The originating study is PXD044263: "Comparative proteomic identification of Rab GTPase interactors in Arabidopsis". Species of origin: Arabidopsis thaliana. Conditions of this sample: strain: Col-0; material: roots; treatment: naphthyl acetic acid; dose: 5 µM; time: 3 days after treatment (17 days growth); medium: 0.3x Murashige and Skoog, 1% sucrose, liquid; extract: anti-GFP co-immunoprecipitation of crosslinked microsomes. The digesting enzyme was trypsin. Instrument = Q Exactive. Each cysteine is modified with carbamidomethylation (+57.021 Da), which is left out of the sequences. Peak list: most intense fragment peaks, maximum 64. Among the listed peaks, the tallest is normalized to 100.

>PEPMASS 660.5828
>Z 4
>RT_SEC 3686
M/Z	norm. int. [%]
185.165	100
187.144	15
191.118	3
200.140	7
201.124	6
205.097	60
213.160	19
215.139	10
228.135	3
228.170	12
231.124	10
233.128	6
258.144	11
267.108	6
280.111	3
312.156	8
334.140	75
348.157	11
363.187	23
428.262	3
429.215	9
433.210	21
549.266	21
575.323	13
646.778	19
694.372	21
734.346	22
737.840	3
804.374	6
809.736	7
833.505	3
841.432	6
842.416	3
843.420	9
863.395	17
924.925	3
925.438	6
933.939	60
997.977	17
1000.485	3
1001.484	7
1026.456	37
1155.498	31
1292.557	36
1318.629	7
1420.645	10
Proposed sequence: IVGFEVKPYSVKHEYEGQWSEK, probability 0.99
PTMs: none
Chemical formula: C123H179N29O36
Monoisotopic mass: 2638.3068 Da
Mass error: -1.8 ppm
Intensity explained: 81%
Bonds covered: 11 of 21
Protein's organism: Arabidopsis thaliana
Neutral mass: 2638.302 Da
Order taken from the database: I1-V2, G3-V6, P8-V11, G17-Q18, S20-K22
What each peak is:
185.165: a2
334.140: internal-GFE
933.939: y15^2+
205.097: internal-GF
1026.456: y8
1292.557: y10
1155.498: y9
363.187: y3
734.346: y6
549.266: y4
433.210: internal-VGFE
213.160: b2
646.778: y10^2+
863.395: y7
997.977: y16^2+
575.323: internal-PYSVK
228.170: internal-VK
348.157: internal-PYS
258.144: y2-18
1420.645: y11
809.736: y20^3+
925.438: y15-17^2+
267.108: internal-HE
924.925: y15-18^2+